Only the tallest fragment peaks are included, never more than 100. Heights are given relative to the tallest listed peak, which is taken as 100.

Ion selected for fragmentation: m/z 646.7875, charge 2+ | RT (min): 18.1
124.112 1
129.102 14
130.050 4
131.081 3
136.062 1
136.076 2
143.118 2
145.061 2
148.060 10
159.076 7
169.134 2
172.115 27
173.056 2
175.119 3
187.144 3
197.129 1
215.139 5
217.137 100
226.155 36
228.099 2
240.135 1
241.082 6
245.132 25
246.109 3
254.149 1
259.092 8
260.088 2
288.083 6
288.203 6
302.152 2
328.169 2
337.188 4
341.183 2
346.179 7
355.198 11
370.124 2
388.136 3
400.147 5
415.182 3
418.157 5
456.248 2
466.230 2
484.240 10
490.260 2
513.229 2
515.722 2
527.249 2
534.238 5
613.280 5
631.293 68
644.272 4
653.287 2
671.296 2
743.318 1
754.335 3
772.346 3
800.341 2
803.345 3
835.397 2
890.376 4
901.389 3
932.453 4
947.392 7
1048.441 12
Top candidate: MLTGSGDPKEEE - secure
Calculated monoisotopic mass: 1291.5602 Da | Precursor error: +0.2 ppm | Matched intensity: 75% | Bond coverage: 7 of 11 | From protein: Cytochrome b-c1 complex subunit 6, mitochondrial (Uqcrh, P99028) | Location: 9-20 | Order not shown by the fragments: M1-L2, G6-D7, K9-E11
Assignments: 148.060 is y1, 534.238 is y4, 631.293 is y5, 803.345 is y7, 890.376 is y8, 947.392 is y9, 1048.441 is y10, 245.132 is b2, 346.179 is b3, 130.050 is y1-18, 259.092 is y2-18, 388.136 is y3-18, 613.280 is y5-18, 515.722 is y10-18(2+), 328.169 is b3-18, 644.272 is b7-18, 217.137 is a2, 131.081 is internal TG-28, 145.061 is internal GS, 159.076 is internal TG, 173.056 is internal GD, 187.144 is internal LT-28, 197.129 is internal LT-18, 215.139 is internal LT, 226.155 is internal PK, 228.099 is internal TGS-18, 246.109 is internal TGS, 260.088 is internal SGD, 337.188 is internal PKE-18, 341.183 is internal DPK, 355.198 is internal PKE, 484.240 is internal PKEE

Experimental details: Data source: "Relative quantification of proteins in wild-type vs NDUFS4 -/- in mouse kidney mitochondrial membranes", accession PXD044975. The sample was prepared from Mus musculus. Experimental condition: material: kidney mitochondrial membranes; genotype: wild type; health: healthy; time: age 4-5 weeks. Proteins were cut into peptides with trypsin. MS instrument: Q Exactive HF | fragmentation: HCD.